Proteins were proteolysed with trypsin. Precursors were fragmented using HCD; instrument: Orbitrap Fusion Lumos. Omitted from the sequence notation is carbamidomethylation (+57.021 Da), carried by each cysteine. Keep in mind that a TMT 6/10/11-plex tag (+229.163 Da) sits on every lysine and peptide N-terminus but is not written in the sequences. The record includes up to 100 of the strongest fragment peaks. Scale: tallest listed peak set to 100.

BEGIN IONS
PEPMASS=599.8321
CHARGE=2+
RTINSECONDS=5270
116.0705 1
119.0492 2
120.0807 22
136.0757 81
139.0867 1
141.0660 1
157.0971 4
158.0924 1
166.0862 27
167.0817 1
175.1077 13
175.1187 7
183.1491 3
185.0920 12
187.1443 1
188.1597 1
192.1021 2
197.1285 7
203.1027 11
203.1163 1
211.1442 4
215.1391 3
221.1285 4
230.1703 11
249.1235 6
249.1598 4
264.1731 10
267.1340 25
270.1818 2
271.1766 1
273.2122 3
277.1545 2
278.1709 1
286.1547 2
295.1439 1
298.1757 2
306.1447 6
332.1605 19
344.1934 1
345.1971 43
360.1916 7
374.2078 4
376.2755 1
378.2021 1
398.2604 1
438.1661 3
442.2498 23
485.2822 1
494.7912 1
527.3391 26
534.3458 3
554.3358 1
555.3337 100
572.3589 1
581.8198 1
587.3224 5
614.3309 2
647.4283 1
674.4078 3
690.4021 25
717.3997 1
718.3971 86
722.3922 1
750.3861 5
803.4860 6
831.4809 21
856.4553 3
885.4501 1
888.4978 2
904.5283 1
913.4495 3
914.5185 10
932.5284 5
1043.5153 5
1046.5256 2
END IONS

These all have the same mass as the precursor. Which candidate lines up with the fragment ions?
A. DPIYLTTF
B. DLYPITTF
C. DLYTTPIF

Answer: A
Per candidate, the matched b and y ions number 8 for A, 6 for B and 3 for C.

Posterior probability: 0.99
Assignments: 166.09 (y1), 267.13 (y2), 345.20 (b1), 442.25 (b2), 555.33 (b3), 718.40 (b4), 831.48 (b5), 932.53 (b6), 249.12 (y2-18), 914.52 (b6-18), 527.34 (a3), 690.40 (a4), 803.49 (a5), 904.53 (a6), 175.11 (internal TT-28), 183.15 (internal PI-28), 185.09 (internal TT-18), 187.14 (internal LT-28), 197.13 (internal LT-18), 203.10 (internal TT), 211.14 (internal PI), 215.14 (internal LT), 249.16 (internal IY-28), 277.15 (internal IY), 360.19 (internal YLT-18), 374.21 (internal PIY), 378.20 (internal YLT), 120.08 (imm. F), 136.08 (imm. Y), 230.17 (whole tag)